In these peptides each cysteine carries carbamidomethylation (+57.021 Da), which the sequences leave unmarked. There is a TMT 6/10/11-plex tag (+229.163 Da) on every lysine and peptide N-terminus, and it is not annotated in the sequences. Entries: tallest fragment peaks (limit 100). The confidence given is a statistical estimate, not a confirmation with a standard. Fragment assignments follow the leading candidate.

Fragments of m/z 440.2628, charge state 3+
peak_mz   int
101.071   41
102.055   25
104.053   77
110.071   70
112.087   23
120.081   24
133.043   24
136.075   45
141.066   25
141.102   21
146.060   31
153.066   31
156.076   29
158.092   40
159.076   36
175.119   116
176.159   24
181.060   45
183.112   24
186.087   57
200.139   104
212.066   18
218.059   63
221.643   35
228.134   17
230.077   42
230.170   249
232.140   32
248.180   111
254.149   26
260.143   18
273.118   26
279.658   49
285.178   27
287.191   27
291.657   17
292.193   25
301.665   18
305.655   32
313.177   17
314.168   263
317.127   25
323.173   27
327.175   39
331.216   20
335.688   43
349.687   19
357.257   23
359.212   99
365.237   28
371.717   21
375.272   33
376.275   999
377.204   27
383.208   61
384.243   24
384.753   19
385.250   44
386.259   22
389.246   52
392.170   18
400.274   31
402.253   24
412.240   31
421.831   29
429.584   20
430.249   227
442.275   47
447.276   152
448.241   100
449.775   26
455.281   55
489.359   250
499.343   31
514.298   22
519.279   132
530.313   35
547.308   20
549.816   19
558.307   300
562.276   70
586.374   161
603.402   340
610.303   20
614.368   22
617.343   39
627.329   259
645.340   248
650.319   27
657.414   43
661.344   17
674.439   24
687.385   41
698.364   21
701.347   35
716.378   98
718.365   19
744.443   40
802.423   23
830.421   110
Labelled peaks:
101.071 → Q immonium
102.055 → E immonium
141.066 → SA-H2O internal
158.092 → AN-CO internal
159.076 → SA internal
186.087 → AN internal
200.139 → NI-CO internal
228.134 → NI internal
230.170 → whole tag
273.118 → SAN internal
331.216 → a1
359.212 → b1
376.275 → y1
402.253 → a2
412.240 → b2-H2O
430.249 → b2
489.359 → y2
530.313 → a3
558.307 → b3
586.374 → y3-NH3
603.402 → y3
617.343 → a4
627.329 → b4-H2O
645.340 → b4
657.414 → y4-NH3
674.439 → y4
698.364 → b5-H2O
716.378 → b5
744.443 → y5-NH3
802.423 → a6
830.421 → b6
Suggested sequence: EAQSANIK (prob. 99%)
Modifications: only the fixed ones
Formula: C51[13C]8H101N13[15N]2O18
Calculated mass: 1317.7658 Da
Mass error: +0.6 ppm
Cleavages seen: 7 of 7
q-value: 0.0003
Protein: Uncharacterized protein (DQK91_02315, A0A6P1ZLU3)
Location: 23-30
Organism: Oceanidesulfovibrio marinus
Precursor neutral mass: 1317.767 Da
Residues whose order the peaks leave open: none

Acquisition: Organism(s): Oceanidesulfovibrio marinus. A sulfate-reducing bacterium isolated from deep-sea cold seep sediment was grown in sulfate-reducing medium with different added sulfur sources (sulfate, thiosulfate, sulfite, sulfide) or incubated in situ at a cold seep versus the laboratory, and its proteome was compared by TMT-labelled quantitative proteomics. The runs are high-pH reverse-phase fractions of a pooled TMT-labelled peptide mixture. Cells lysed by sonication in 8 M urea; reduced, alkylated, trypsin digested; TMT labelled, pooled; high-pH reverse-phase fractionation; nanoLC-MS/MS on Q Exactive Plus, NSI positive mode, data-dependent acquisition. Sample details: run type: fraction series; strain: CS1; material: cells. Digestion was done with trypsin. Data were collected with HCD fragmentation on Q Exactive Plus.